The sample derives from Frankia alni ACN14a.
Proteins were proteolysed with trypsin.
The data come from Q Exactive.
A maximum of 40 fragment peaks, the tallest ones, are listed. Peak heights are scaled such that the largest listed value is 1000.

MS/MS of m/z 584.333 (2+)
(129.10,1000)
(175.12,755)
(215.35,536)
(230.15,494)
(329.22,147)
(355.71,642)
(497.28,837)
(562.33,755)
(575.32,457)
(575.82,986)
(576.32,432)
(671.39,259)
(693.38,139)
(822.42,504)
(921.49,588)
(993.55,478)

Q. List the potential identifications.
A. TKVEGRPPQR - near certain

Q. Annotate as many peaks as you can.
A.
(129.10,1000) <none>
(175.12,755) <y1>
(215.35,536) <none>
(230.15,494) <b2>
(329.22,147) <b3>
(355.71,642) <y6^2+>
(497.28,837) <y4>
(562.33,755) <none>
(575.32,457) <precursor-H2O^2+>
(575.82,986) <precursor-NH3^2+>
(576.32,432) <none>
(671.39,259) <b6>
(693.38,139) <y6-NH3>
(822.42,504) <y7-NH3>
(921.49,588) <y8-NH3>
(993.55,478) <b9>

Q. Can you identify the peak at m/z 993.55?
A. At m/z 993.55 the ion is b9, which denotes the first 9 residues (TKVEGRPPQ), charge 1+.

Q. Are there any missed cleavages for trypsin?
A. Count: 1. Location: after K2.

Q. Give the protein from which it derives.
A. Two-component system response regulator (FRAAL6583, Q0RBI0), residues 179 to 188.

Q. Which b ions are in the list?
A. b2, b3, b6 and b9.